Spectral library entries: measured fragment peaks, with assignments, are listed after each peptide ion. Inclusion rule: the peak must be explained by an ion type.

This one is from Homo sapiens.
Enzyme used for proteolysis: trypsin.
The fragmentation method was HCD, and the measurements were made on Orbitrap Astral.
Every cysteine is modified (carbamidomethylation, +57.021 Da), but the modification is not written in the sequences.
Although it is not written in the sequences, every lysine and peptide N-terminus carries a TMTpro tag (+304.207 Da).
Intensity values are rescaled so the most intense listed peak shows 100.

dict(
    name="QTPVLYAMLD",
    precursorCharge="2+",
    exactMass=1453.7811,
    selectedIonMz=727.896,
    peakList=[(136.0754, 100, "Imm-Y"), (247.1297, 5, "y2"), (348.1940, 10, "internal LYA"), (433.2727, 19, "b1"), (534.3187, 16, "b2"), (730.4404, 76, "b4"), (843.5270, 86, "b5"), (1006.5992, 15, "b6"), (1077.6196, 5, "b7")]
)
How sure: 0.99